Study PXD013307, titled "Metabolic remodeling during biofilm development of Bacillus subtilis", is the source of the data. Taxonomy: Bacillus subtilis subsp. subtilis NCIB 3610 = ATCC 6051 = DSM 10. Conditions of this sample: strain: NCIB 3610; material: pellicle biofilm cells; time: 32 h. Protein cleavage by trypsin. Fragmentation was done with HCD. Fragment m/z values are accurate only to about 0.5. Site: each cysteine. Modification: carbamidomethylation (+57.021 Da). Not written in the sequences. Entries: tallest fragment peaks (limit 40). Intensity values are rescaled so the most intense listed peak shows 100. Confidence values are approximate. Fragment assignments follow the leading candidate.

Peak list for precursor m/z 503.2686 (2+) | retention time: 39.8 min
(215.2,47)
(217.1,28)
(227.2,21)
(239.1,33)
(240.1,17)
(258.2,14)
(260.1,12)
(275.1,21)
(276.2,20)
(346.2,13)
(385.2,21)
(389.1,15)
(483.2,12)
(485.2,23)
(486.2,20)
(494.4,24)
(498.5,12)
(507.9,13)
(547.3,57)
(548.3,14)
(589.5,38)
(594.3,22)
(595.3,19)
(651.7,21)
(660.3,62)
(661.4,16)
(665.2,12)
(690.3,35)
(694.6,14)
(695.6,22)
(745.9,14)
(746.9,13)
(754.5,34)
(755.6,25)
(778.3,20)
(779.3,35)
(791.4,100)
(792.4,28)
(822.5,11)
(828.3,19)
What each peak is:
215.2 b2
276.2 y2
346.2 b3
389.1 y3
494.4 p-H2O 2+
547.3 y5
548.3 y5 isotope
660.3 y6
661.4 y6 isotope
791.4 y7
792.4 y7 isotope
Hits:
* DVMLSALEK, 0.99
Elemental formula: C43H76N10O15S
Theoretical neutral mass: 1004.5212 Da
Matched intensity: 40%
Cleavages seen: 5 of 8
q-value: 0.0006
Protein: Polyketide synthase PksL (pksL, Q05470)
Measured neutral mass: 1004.523 Da
Order not shown by the fragments: D1-V2, S5-A6, E8-K9